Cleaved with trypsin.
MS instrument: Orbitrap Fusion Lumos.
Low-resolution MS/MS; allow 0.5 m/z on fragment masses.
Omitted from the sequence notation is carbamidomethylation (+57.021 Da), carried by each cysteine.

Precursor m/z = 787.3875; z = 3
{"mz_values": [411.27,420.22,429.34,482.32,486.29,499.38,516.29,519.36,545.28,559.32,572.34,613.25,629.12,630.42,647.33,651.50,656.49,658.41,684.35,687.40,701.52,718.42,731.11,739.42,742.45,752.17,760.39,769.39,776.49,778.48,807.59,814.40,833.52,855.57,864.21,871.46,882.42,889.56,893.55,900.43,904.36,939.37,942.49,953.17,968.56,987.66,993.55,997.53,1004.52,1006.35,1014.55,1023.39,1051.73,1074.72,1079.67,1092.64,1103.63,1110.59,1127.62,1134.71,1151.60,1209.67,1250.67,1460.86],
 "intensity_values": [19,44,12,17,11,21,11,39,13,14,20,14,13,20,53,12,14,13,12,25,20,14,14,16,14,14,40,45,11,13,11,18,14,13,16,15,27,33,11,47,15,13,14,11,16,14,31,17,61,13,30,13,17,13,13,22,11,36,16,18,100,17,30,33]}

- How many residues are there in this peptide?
  Its length is 21 residues.

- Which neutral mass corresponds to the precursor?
  In daltons, 2359.141, from (m/z − 1.00728) × 3.

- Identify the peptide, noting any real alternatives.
  EIADENDLPLVFDEIQVGMGR, probability 99%

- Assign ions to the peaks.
  m/z 411.27: b4-H2O
m/z 420.22: y4
m/z 429.34: b4
m/z 519.36: y5
m/z 647.33: y6
m/z 731.11: y13^2+
m/z 742.45: y7-H2O
m/z 760.39: y7
m/z 769.39: b7-H2O
m/z 778.48: y14-H2O^2+
m/z 871.46: y8-H2O
m/z 882.42: b8-H2O
m/z 889.56: y8
m/z 900.43: b8
m/z 997.53: b9
m/z 1004.52: y9
m/z 1110.59: b10
m/z 1151.60: y10
m/z 1209.67: b11
m/z 1250.67: y11
m/z 1460.86: y13

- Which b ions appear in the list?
  b4, b8, b9, b10 and b11.

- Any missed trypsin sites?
  No missed sites.